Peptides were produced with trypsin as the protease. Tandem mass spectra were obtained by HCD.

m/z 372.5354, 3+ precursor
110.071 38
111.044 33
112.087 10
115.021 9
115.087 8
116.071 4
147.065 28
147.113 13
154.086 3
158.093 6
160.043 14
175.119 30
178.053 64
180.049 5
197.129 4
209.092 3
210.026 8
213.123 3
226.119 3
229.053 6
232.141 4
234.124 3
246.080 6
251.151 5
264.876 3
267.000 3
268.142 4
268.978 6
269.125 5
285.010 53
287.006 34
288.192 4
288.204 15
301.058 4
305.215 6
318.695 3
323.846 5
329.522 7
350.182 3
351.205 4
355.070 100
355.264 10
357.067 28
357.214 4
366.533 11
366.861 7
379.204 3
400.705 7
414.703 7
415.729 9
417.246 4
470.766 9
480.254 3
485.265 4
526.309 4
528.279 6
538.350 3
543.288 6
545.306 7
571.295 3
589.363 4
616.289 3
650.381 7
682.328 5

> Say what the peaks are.
- 175.119: y1
- 288.204: y2
- 417.246: y3
- 545.306: y4
- 351.205: y5^2
- 415.729: y6^2
- 329.522: y7^3
- 571.295: b4
- 350.182: b5^2
- 414.703: b6^2
- 158.093: y1-NH3
- 528.279: y4-NH3
- 485.265: y7-NH3^2
- 268.142: b2-H2O
- 269.125: b2-NH3
- 682.328: b5-NH3
- 366.533: p-H2O^3
- 366.861: p-NH3^3
- 112.087: Imm-R-NH3

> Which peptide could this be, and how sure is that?
ERERQELR
Confidence: 99%
Next best: none